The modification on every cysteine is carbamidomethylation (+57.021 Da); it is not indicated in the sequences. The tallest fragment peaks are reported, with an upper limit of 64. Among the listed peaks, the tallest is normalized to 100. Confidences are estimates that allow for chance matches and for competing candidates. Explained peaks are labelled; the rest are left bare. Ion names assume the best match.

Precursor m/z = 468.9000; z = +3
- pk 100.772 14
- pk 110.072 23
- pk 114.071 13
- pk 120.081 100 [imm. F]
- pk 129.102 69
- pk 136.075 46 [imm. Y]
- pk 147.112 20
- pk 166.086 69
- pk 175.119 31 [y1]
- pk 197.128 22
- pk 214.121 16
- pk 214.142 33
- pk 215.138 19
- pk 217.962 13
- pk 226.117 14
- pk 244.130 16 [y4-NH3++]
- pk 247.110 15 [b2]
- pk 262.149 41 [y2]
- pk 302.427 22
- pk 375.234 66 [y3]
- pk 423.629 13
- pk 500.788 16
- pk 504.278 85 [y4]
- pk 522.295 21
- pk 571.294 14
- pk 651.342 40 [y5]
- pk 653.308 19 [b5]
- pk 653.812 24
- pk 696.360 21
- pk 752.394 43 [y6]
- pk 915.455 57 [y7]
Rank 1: VM[Oxidation]DKYTFELSR
Certainty: very strong, 99%
Alternative assignments: -
Calculated monoisotopic mass: 1403.6755 Da; Mass error: +1.9 ppm; Share of listed intensity explained: 55%; Cleavages seen: 8 of 10; Protein match: Vitamin D-binding protein (GC, P02774); Protein positions: 342-352; Species: Homo sapiens; Order not shown by the fragments: V1-M2, D3-K4

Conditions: Species sampled: Homo sapiens. Experimental condition: material: synovial fluid; clinical group: knee osteoarthritis. The digesting enzyme was trypsin. Tandem mass spectra were obtained on Q Exactive HF-X by means of HCD fragmentation.